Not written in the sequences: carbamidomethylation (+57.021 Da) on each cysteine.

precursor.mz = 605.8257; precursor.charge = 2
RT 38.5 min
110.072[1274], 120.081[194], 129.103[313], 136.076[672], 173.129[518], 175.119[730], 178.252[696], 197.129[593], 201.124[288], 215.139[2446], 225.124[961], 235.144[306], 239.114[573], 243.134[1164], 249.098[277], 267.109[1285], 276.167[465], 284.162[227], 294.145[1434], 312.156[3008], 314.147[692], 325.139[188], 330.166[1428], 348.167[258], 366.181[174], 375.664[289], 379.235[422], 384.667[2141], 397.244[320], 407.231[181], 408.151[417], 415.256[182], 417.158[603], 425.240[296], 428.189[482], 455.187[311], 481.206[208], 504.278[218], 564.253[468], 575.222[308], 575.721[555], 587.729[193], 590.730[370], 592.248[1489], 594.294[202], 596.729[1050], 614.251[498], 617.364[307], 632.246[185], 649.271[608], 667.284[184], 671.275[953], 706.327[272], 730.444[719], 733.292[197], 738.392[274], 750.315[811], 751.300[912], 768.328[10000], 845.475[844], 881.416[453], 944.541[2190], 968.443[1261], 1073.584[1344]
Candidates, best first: {"HEVDILVETR": 0.99}
Modifications: none | Bond coverage: 8 of 9 | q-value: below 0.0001
Fragment assignments: 175.119 -> y1 | 276.167 -> y2 | 504.278 -> y4 | 617.364 -> y5 | 730.444 -> y6 | 845.475 -> y7 | 944.541 -> y8 | 1073.584 -> y9 | 267.109 -> b2 | 366.181 -> b3 | 481.206 -> b4 | 594.294 -> b5 | 249.098 -> b2-H2O | 348.167 -> b3-H2O | 239.114 -> a2 | 110.072 -> immonium H
Probably mixed in: ELSLPGGENHGT (2+, m/z 605.79): 243.134 -> b2 | 314.147 -> y3 | 330.166 -> b3 | 428.189 -> y4 | 614.251 -> y6 | 671.275 -> y7 | 768.328 -> y8 | 881.416 -> y9 | 968.443 -> y10

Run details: Species of origin: Moorella thermoacetica ATCC 39073. Sample details: strain: ATCC 39073. Protease for the digest: trypsin. Instrument: Orbitrap Fusion Lumos (fragmentation by HCD).